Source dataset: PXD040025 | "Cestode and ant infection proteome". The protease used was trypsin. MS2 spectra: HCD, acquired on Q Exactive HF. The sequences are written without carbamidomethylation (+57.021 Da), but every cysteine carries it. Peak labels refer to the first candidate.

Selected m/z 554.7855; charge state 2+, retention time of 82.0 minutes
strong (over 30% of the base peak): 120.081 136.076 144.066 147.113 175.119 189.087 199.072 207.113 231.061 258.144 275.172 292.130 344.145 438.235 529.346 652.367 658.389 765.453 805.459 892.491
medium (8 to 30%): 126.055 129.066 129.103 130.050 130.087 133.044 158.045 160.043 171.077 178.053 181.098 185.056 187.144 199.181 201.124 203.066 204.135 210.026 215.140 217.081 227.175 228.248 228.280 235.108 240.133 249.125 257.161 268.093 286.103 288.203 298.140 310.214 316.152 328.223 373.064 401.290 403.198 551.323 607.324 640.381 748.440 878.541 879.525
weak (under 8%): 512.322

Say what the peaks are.
120.081: Imm-F; 175.119: y(1); 189.087: a(2); 199.072: b(2)-H2O; 217.081: b(2); 286.103: b(3)-H2O; 288.203: y(2); 401.290: y(3); 438.235: y(7)-NH3^2; 512.322: y(4)-NH3; 529.346: y(4); 640.381: y(5)-H2O; 658.389: y(5); 805.459: y(6); 892.491: y(7)

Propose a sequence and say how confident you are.
- DTSFEQLIR	99%